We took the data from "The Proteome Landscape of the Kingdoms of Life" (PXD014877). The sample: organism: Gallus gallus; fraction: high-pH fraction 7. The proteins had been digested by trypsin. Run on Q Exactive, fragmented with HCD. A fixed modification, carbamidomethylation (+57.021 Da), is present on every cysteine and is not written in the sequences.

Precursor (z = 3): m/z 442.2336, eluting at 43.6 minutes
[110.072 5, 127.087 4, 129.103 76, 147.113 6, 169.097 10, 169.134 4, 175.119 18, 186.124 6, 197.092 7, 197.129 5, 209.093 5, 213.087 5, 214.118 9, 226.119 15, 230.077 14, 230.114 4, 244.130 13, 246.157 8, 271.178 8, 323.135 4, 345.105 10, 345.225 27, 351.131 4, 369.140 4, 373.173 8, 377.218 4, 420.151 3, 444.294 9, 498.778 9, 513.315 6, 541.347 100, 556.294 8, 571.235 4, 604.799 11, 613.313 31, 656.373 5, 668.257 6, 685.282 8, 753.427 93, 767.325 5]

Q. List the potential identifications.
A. VNDDKPDPVVAR (confidence 99%)

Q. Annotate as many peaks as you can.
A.
m/z 169.134: internal PV-CO
m/z 175.119: y1
m/z 186.124: a2
m/z 197.092: b2-NH3
m/z 197.129: internal PV
m/z 213.087: internal PD
m/z 214.118: b2
m/z 230.077: internal ND
m/z 244.130: internal DK
m/z 246.157: y2
m/z 271.178: y5++
m/z 345.105: internal NDD
m/z 345.225: y3
m/z 377.218: y7++
m/z 444.294: y4
m/z 498.778: y9++
m/z 541.347: y5
m/z 556.294: y10++
m/z 604.799: y11-NH3++
m/z 613.313: y11++
m/z 656.373: y6
m/z 753.427: y7
m/z 767.325: b7-NH3

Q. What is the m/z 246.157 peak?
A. That peak, m/z 246.157, is y2: the last 2 residues (AR), charge 1+.

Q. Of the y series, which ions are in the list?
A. y1, y2, y3, y4, y5, y6, y7, y9, y10 and y11.

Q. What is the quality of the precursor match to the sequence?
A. That is an error of +0.5 ppm, since the calculated m/z is 442.2334.

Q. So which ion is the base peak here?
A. m/z 541.347 = y5; the last 5 residues (PVVAR), charge 1+.